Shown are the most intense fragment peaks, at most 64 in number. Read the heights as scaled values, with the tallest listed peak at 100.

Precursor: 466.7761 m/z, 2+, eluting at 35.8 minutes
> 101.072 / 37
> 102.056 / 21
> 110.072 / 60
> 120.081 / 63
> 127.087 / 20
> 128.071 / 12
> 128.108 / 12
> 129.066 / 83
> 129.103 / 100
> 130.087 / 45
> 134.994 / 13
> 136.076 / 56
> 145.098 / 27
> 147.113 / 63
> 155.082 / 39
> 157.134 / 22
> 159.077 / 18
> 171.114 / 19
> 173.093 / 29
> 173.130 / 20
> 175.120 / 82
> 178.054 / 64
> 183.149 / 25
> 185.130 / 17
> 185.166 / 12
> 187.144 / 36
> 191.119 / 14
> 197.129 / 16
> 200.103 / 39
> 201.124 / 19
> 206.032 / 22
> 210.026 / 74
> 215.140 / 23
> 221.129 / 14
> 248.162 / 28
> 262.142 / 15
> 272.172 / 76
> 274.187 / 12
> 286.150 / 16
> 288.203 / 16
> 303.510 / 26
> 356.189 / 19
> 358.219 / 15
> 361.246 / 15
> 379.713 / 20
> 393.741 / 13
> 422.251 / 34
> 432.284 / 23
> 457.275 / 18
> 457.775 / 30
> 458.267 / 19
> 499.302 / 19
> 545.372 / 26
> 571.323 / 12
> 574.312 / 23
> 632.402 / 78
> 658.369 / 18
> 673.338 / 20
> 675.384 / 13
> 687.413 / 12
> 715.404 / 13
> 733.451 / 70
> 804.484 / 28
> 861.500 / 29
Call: AGATSIALTK
Assignment confidence: almost certain, 99%
Theoretical neutral mass: 931.5338 Da | Precursor error: +4.1 ppm | Backbone bonds with an ion: 9 of 9 | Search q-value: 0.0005 | Source protein: MurR/RpiR family transcriptional regulator (KB449_27190, A0ABT6TRV9) | Observed mass: 931.538 Da | Order not shown by the fragments: none
Peak identities:
> 101.072 / 37 a2
> 102.056 / 21 unassigned
> 110.072 / 60 unassigned
> 120.081 / 63 unassigned
> 127.087 / 20 unassigned
> 128.071 / 12 unassigned
> 128.108 / 12 unassigned
> 129.066 / 83 b2
> 129.103 / 100 y1-H2O
> 130.087 / 45 y1-NH3
> 134.994 / 13 unassigned
> 136.076 / 56 unassigned
> 145.098 / 27 unassigned
> 147.113 / 63 y1
> 155.082 / 39 unassigned
> 157.134 / 22 unassigned
> 159.077 / 18 unassigned
> 171.114 / 19 unassigned
> 173.093 / 29 unassigned
> 173.130 / 20 unassigned
> 175.120 / 82 unassigned
> 178.054 / 64 unassigned
> 183.149 / 25 unassigned
> 185.130 / 17 unassigned
> 185.166 / 12 unassigned
> 187.144 / 36 unassigned
> 191.119 / 14 unassigned
> 197.129 / 16 unassigned
> 200.103 / 39 b3
> 201.124 / 19 unassigned
> 206.032 / 22 unassigned
> 210.026 / 74 unassigned
> 215.140 / 23 unassigned
> 221.129 / 14 unassigned
> 248.162 / 28 y2
> 262.142 / 15 unassigned
> 272.172 / 76 unassigned
> 274.187 / 12 unassigned
> 286.150 / 16 unassigned
> 288.203 / 16 unassigned
> 303.510 / 26 unassigned
> 356.189 / 19 unassigned
> 358.219 / 15 y7-H2O++
> 361.246 / 15 y3
> 379.713 / 20 unassigned
> 393.741 / 13 y8-H2O++
> 422.251 / 34 y9-H2O++
> 432.284 / 23 y4
> 457.275 / 18 unassigned
> 457.775 / 30 parent-H2O++
> 458.267 / 19 parent-NH3++
> 499.302 / 19 unassigned
> 545.372 / 26 y5
> 571.323 / 12 unassigned
> 574.312 / 23 unassigned
> 632.402 / 78 y6
> 658.369 / 18 unassigned
> 673.338 / 20 unassigned
> 675.384 / 13 unassigned
> 687.413 / 12 unassigned
> 715.404 / 13 unassigned
> 733.451 / 70 y7
> 804.484 / 28 y8
> 861.500 / 29 y9

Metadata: Derived from Cohnella sp. Conditions of this sample: strain: 56 VKM B-36720; genome: JAZDQE000000000; material: culture supernatant (secretome); extract: in-gel tryptic digest. Proteins were subjected to digestion with trypsin. Fragmentation was carried out by HCD, with Q Exactive HF as the instrument.